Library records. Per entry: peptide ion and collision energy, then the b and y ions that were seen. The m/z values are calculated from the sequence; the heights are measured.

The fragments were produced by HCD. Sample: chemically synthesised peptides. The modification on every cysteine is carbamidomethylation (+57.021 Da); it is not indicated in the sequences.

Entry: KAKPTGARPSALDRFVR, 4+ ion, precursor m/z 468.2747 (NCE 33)
picco 175.119: 1823 "y1"
picco 200.139: 938 "b2"
picco 269.161: 75 "y6+++"
picco 274.187: 155 "y2"
picco 289.182: 1271 "y4++"
picco 328.234: 206 "b3"
picco 354.201: 204 "y9+++"
picco 405.751: 71 "b8++"
picco 421.256: 239 "y3"
picco 431.914: 83 "b13+++"
picco 438.756: 65 "y7++"
picco 448.921: 84 "y12+++"
picco 482.272: 102 "y8++"
picco 482.604: 336 "y13+++"
picco 483.948: 87 "b14+++"
picco 514.955: 10000 "y14+++"
picco 530.799: 812 "y9++"
picco 533.312: 174 "b11++"
picco 557.653: 4062 "y15+++"
picco 577.357: 116 "y4"
picco 581.332: 6826 "y16+++"
picco 647.367: 112 "b13++"
picco 654.393: 243 "b7"
picco 672.878: 111 "y12++"
picco 723.402: 219 "y13++"
picco 771.929: 1088 "y14++"

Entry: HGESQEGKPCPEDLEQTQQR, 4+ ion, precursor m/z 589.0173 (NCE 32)
picco 175.119: 876 "y1"
picco 195.088: 549 "b2"
picco 216.122: 57 "y3++"
picco 266.646: 358 "y4++"
picco 270.114: 228 "b5++"
picco 303.178: 1415 "y2"
picco 324.130: 593 "b3"
picco 330.675: 324 "y5++"
picco 334.635: 329 "b6++"
picco 370.826: 52 "b10+++"
picco 411.162: 578 "b4"
picco 431.236: 2096 "y3"
picco 451.738: 61 "y7++"
picco 475.720: 68 "b9++"
picco 484.533: 93 "b13+++"
picco 532.284: 4695 "y4"
picco 539.221: 1006 "b5"
picco 555.735: 2561 "b10++"
picco 604.262: 64 "b11++"
picco 641.611: 104 "b17+++"
picco 660.342: 5630 "y5"
picco 668.263: 1031 "b6"
picco 668.783: 1429 "b12++"
picco 725.285: 668 "b7"
picco 726.296: 10000 "b13++"
picco 782.838: 2061 "b14++"
picco 789.385: 2319 "y6"
picco 847.360: 969 "b15++"
picco 853.380: 1141 "b8"
picco 902.469: 263 "y7"
picco 911.389: 415 "b16++"
picco 1017.496: 500 "y8"
picco 1110.463: 327 "b10"

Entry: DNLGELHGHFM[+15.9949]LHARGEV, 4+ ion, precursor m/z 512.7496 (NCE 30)
picco 118.086: 4241 "y1"
picco 230.077: 4585 "b2"
picco 325.154: 809 "b9+++"
picco 334.677: 424 "y6++"
picco 343.161: 490 "b3"
picco 400.183: 581 "b4"
picco 469.563: 1577 "y12+++"
picco 507.258: 3108 "y13+++"
picco 531.289: 1104 "y5"
picco 538.271: 880 "y9++"
picco 550.272: 1901 "y14+++"
picco 569.279: 10000 "y15+++"
picco 601.290: 474 "b16+++"
picco 606.801: 585 "y10++"
picco 606.974: 5435 "y16+++"
picco 635.311: 2019 "y11++"
picco 668.347: 1103 "y6"
picco 703.841: 2057 "y12++"
picco 760.383: 892 "y13++"
picco 781.432: 715 "y7"
picco 853.415: 397 "y15++"

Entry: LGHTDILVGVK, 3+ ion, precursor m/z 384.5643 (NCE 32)
picco 147.113: 8062 "y1"
picco 152.105: 11 "y3++"
picco 171.113: 53 "b2"
picco 201.639: 425 "y4++"
picco 205.113: 29 "b4++"
picco 246.181: 2283 "y2"
picco 258.181: 115 "y5++"
picco 262.627: 1494 "b5++"
picco 303.203: 9478 "y3"
picco 308.172: 2205 "b3"
picco 319.169: 96 "b6++"
picco 402.271: 10000 "y4"
picco 409.219: 864 "b4"
picco 425.245: 73 "b8++"
picco 491.290: 132 "y9++"
picco 503.290: 22 "b10++"
picco 515.355: 2290 "y5"
picco 519.801: 209 "y10++"
picco 524.246: 8462 "b5"
picco 628.439: 293 "y6"
picco 637.330: 4829 "b6"
picco 743.466: 188 "y7"
picco 750.414: 615 "b7"
picco 844.514: 457 "y8"

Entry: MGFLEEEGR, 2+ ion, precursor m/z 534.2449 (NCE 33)
picco 175.119: 479 "y1"
picco 189.069: 3083 "b2"
picco 232.140: 1686 "y2"
picco 336.138: 4380 "b3"
picco 361.183: 1581 "y3"
picco 366.680: 344 "y6++"
picco 440.214: 237 "y7++"
picco 449.222: 131 "b4"
picco 490.226: 3572 "y4"
picco 578.264: 52 "b5"
picco 619.268: 10000 "y5"
picco 732.352: 8809 "y6"
picco 879.421: 2837 "y7"
picco 936.442: 8535 "y8"

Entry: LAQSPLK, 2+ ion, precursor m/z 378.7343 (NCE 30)
picco 147.113: 2174 "y1"
picco 185.128: 2874 "b2"
picco 260.197: 673 "y2"
picco 313.187: 385 "b3"
picco 357.250: 5708 "y3"
picco 444.282: 4036 "y4"
picco 497.272: 330 "b5"
picco 572.340: 5361 "y5"
picco 643.377: 10000 "y6"

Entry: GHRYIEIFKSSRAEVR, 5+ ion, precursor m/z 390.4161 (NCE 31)
picco 175.119: 1304 "y1"
picco 176.098: 207 "b3++"
picco 195.088: 553 "b2"
picco 202.119: 14 "y3++"
picco 237.637: 31 "y4++"
picco 257.630: 331 "b4++"
picco 268.816: 59 "y7+++"
picco 274.187: 2488 "y2"
picco 311.514: 126 "y8+++"
picco 314.172: 800 "b5++"
picco 315.688: 135 "y5++"
picco 351.189: 510 "b3"
picco 359.204: 1304 "y6++"
picco 360.537: 241 "y9+++"
picco 378.693: 3494 "b6++"
picco 382.214: 63 "b9+++"
picco 398.231: 173 "y10+++"
picco 402.720: 10000 "y7++"
picco 403.230: 4263 "y3"
picco 411.224: 37 "b10+++"
picco 435.235: 939 "b7++"
picco 440.235: 25 "b11+++"
picco 441.246: 76 "y11+++"
picco 466.767: 3306 "y8++"
picco 474.267: 590 "y4"
picco 478.940: 36 "y12+++"
picco 508.769: 57 "b8++"
picco 514.252: 349 "b4"
picco 540.301: 1212 "y9++"
picco 585.328: 23 "y14+++"
picco 596.844: 205 "y10++"
picco 627.336: 263 "b5"
picco 661.365: 211 "y11++"
picco 717.907: 34 "y12++"
picco 756.379: 1919 "b6"
picco 804.432: 22 "y7"
picco 869.463: 393 "b7"
picco 1016.531: 24 "b8"